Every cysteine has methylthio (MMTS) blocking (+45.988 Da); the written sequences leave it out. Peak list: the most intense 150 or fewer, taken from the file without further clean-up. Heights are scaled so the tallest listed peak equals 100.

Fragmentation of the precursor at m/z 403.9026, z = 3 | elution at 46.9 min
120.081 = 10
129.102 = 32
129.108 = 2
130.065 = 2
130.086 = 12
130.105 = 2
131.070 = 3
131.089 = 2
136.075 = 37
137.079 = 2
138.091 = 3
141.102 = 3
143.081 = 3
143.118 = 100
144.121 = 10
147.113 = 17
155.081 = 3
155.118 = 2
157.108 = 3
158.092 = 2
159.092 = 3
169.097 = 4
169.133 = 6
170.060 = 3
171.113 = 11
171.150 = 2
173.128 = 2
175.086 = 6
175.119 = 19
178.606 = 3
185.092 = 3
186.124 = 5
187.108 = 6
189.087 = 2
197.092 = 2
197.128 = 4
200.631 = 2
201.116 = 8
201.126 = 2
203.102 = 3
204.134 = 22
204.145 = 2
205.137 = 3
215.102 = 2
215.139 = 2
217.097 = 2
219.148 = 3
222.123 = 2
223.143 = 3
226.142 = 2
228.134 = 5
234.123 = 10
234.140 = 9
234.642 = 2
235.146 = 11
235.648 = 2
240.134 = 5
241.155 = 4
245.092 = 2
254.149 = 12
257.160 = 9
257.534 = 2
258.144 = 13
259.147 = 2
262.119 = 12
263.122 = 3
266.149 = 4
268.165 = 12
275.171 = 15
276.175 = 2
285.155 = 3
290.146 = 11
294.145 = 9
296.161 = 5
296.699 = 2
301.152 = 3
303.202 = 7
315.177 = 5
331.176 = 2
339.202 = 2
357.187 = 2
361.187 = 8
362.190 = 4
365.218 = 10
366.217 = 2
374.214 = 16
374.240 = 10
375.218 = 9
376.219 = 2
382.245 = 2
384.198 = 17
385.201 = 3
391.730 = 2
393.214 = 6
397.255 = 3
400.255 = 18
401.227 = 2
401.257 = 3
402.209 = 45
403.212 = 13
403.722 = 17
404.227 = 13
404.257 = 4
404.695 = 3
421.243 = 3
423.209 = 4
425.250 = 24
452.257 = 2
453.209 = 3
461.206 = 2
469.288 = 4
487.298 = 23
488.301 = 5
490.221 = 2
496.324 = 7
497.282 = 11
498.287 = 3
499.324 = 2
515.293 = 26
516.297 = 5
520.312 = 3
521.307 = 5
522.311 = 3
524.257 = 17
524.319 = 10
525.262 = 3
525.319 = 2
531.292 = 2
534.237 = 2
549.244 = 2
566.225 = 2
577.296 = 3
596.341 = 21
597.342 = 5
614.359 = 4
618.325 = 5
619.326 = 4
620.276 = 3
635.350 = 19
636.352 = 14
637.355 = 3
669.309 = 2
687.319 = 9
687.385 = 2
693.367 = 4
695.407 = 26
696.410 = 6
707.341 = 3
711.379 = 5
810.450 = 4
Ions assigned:
y1-H2O: 129.10
y1-NH3: 130.09
y1-NH3 isotope: 131.09
y1: 147.11
b3^2+: 158.09
y2-H2O: 186.12
y2-NH3: 187.11
y4^2+: 200.63
y2: 204.13
y2 isotope: 205.14
int. GSI-H2O: 240.13
int. PVG: 254.15
int. GSI: 258.14
int. GSI isotope: 259.15
int. D[Dehydrated]VP: 294.15
int. VD[Dehydrated]V: 296.16
y3: 303.20
b3: 315.18
y7-H2O^2+: 339.20
a4: 374.21
y4-H2O: 382.25
b4-H2O: 384.20
b4-H2O isotope: 385.20
int. VD[Dehydrated]VP: 393.21
y4: 400.26
y4 isotope: 401.26
b4: 402.21
b4 isotope: 403.21
a5: 487.30
a5 isotope: 488.30
b5-H2O: 497.28
b5-H2O isotope: 498.29
y5: 499.32
b5: 515.29
b5 isotope: 516.30
y6: 596.34
y6 isotope: 597.34
b6: 614.36
b7-H2O: 693.37
y7: 695.41
y7 isotope: 696.41
b7: 711.38
b8: 810.45
Shortlist:
1) RTGSIVD[Dehydrated]VPVGK	highly likely
Modified residues: dehydration on D7 | Error: -1.4 ppm | Explained intensity: 39% | Backbone bonds with an ion: 9 of 11 | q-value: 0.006 | Protein match: ATP synthase subunit alpha, mitochondrial (ATPA, P26854) | Residues: 91-102

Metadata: Material from Marchantia polymorpha was analysed. The protease here was trypsin. The mass spectrometer used was Orbitrap Exploris 480, with HCD as the fragmentation method.